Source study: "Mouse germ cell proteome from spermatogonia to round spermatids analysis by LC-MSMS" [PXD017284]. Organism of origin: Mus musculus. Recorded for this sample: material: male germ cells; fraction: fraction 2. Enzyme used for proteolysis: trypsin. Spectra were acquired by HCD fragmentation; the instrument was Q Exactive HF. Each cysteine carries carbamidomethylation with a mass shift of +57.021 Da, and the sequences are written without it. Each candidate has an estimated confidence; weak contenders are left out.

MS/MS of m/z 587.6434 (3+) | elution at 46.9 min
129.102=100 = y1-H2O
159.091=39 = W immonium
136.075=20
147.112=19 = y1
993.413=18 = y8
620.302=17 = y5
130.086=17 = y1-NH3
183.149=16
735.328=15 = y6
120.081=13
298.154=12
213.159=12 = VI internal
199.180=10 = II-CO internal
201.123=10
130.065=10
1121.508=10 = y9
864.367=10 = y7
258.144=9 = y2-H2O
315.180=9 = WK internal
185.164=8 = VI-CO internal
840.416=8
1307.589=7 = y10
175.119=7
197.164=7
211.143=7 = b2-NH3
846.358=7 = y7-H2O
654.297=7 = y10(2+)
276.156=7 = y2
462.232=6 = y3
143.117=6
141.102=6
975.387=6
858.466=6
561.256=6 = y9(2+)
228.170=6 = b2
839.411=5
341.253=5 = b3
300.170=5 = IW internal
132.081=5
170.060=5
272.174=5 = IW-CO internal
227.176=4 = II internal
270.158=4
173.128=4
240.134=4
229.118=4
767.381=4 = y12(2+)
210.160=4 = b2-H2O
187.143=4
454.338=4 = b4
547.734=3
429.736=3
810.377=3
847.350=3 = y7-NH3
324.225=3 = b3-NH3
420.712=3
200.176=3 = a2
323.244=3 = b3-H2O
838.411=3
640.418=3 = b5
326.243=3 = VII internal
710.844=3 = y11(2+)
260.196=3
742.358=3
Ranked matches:
1. KVIIWKEEN[Deamidated]GTWEK, confident, 99%
PTMs: deamidation on N9
Elemental formula: C82H125N19O24
Explained intensity: 68%
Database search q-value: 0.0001
Source protein: Protein SEC13 homolog (Sec13, Q9D1M0)
Residues: 82-95
Protein's organism: Mus musculus